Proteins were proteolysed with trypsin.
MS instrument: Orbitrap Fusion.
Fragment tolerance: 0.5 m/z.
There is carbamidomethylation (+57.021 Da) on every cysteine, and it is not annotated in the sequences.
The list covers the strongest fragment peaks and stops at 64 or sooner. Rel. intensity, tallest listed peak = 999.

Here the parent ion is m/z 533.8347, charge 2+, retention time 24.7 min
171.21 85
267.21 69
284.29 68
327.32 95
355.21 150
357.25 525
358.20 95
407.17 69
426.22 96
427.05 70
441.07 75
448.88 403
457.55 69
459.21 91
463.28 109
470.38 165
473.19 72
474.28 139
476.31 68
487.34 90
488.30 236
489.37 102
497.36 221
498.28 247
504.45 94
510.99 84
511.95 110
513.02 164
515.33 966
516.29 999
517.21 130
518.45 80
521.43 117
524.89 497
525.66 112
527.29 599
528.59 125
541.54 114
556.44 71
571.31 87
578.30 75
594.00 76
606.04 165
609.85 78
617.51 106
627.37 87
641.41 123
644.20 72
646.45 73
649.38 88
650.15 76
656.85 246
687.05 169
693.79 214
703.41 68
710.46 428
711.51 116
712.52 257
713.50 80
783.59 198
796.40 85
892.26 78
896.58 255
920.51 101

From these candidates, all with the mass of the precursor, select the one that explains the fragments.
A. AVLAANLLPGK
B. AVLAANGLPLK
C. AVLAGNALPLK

B - AVLAANGLPLK. b and y ions matched in the spectrum: 12 for A, 15 for B and 13 for C.

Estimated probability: 0.99
Assignments: 527.29 -> y5 | 357.25 -> y3 | 524.89 -> precursor-H2O(2+) | 710.46 -> b8 | 448.88 -> y9(2+) | 712.52 -> y7 | 896.58 -> y9 | 783.59 -> y8 | 470.38 -> y4 | 355.21 -> b4 | 641.41 -> y6 | 711.51 -> b8+i | 920.51 -> b10 | 426.22 -> b5 | 327.32 -> a4 | 358.20 -> y3+i | 171.21 -> b2 | 713.50 -> y7+i | 267.21 -> b3-NH3 | 284.29 -> b3